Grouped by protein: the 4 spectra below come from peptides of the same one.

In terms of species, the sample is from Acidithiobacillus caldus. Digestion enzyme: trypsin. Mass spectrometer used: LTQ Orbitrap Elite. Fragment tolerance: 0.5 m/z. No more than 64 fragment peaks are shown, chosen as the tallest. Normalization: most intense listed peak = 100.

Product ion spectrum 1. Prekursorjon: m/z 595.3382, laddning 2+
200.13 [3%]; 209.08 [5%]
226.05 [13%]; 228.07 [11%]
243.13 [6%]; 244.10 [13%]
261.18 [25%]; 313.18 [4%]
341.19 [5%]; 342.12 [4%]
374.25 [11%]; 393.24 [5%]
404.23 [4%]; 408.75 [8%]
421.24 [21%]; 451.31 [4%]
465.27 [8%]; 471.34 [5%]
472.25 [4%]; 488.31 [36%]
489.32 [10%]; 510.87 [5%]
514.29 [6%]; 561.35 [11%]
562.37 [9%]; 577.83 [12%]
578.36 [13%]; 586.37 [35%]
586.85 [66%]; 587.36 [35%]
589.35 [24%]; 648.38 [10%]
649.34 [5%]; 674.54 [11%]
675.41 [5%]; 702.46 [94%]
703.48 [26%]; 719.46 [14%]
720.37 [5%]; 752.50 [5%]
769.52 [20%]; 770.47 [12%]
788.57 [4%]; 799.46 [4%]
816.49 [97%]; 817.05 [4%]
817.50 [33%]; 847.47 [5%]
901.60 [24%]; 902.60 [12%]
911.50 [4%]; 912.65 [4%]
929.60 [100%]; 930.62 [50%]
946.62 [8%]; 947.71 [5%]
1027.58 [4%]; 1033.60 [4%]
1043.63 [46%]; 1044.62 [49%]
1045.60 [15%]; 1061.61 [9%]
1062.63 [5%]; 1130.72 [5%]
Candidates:
1. RTYPAININK (0.99)
Marked peaks: y2-18 at 243.13, y2-17 at 244.10, y2 at 261.18, y3 at 374.25, a3 at 393.24, b3-17 at 404.23, b3 at 421.24, y4-17 at 471.34, y4 at 488.31, y4 M+1 at 489.32, a5 at 561.35, precursor-18^2 at 586.37, b5 at 589.35, b6 at 702.46, b6 M+1 at 703.48, y7-17 at 752.50, y7 at 769.52, y7 M+1 at 770.47, a7 at 788.57, b7-17 at 799.46, b7 at 816.49, a8 at 901.60, b8-18 at 911.50, b8-17 at 912.65, b8 at 929.60, b8 M+1 at 930.62, y9 at 1033.60, b9 at 1043.63

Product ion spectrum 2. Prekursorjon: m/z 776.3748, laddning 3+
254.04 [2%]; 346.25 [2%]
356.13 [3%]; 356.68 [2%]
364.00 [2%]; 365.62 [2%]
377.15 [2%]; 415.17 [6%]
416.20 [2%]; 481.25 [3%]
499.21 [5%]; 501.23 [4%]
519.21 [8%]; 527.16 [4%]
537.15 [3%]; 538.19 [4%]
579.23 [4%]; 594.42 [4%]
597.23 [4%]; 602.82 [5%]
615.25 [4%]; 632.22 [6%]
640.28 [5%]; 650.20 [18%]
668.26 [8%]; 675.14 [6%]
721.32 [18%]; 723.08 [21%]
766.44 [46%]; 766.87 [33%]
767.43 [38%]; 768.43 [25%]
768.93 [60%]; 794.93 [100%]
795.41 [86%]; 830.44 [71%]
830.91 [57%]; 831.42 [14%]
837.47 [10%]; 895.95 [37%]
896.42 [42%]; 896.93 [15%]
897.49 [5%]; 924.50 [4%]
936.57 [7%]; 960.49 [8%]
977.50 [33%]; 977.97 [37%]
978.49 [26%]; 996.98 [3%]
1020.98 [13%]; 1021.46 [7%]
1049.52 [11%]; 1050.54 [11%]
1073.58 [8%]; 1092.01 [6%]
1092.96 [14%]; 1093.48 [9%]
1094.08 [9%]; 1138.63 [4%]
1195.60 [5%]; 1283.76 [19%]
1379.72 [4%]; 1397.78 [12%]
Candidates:
1. AASGSYMAGPDDIYVSPSQVRR (0.99)
Marked peaks: b5-18 at 356.13, y7^2 at 415.17, b6-18 at 519.21, b6 at 537.15, y10^2 at 602.82, a7 at 640.28, b7-18 at 650.20, b7 at 668.26, b8-18 at 721.32, y13^2 at 766.44, y14^2 at 794.93, y15^2 at 830.44, y16^2 at 896.42, y17^2 at 977.97, y18^2 at 1020.98, y19^2 at 1049.52, y9-18 at 1073.58, y20^2 at 1092.96

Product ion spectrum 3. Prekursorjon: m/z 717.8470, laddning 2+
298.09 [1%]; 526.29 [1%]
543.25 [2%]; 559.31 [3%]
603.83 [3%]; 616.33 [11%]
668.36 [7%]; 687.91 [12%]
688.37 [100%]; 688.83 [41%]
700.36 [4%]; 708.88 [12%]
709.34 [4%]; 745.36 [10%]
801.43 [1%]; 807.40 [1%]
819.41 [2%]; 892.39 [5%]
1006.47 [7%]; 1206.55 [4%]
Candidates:
1. VESINFEGPDATR (0.99)
Marked peaks: b3-18 at 298.09, b5-17 at 526.29, b5 at 543.25, y5 at 559.31, y11^2 at 603.83, y6 at 616.33, y12^2 at 668.36, precursor-18^2 at 708.88, y7 at 745.36, b7-18 at 801.43, b7 at 819.41, y8 at 892.39, y9 at 1006.47, y11 at 1206.55

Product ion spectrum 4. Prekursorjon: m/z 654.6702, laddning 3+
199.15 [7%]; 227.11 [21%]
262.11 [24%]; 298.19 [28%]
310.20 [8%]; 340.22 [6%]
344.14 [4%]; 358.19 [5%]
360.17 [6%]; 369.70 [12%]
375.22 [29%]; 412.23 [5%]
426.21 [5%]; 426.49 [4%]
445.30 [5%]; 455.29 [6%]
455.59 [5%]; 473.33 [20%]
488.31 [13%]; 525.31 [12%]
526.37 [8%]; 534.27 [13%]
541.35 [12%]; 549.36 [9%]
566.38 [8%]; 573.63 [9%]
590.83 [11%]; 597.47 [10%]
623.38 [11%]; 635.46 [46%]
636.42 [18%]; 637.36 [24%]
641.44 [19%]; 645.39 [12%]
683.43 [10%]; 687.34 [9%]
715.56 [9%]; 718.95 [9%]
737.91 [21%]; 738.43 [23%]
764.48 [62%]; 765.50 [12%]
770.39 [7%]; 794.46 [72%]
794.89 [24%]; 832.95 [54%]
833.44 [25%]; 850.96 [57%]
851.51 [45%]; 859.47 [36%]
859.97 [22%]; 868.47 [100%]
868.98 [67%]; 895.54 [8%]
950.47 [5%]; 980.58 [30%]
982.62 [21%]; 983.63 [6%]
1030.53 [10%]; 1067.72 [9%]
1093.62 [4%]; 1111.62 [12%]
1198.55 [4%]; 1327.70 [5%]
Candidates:
1. LLAPMDPLESMEFLLDK (0.99)
Marked peaks: a2 at 199.15, b2 at 227.11, y2 at 262.11, b3 at 298.19, y3-17 at 358.19, y3 at 375.22, b8^2 at 426.21, y4 at 488.31, b10-18^2 at 525.31, b10^2 at 534.27, b11-18^2 at 590.83, b6-18 at 623.38, y5 at 635.46, y5 M+1 at 636.42, b6 at 641.44, y12^2 at 718.95, b13^2 at 737.91, b7 at 738.43, y6 at 764.48, y6 M+1 at 765.50, b14^2 at 794.46, y14^2 at 832.95, b15^2 at 850.96, b8 at 851.51, y15-18^2 at 859.47, y15^2 at 868.47, y7 at 895.54, b9 at 980.58, y8 at 982.62, y8 M+1 at 983.63, b10 at 1067.72, y9-18 at 1093.62, y9 at 1111.62, b11 at 1198.55, b12 at 1327.70

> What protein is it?
Transcription termination factor Rho (rho, A0A1E7YK92).

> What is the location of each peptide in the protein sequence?
AASGSYMAGPDDIYVSPSQVRR (67-88), VESINFEGPDATR (116-128), RTYPAININK (353-362), LLAPMDPLESMEFLLDK (386-402).

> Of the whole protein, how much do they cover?
Residues covered: 62; residues in the protein: 418; coverage: 15%.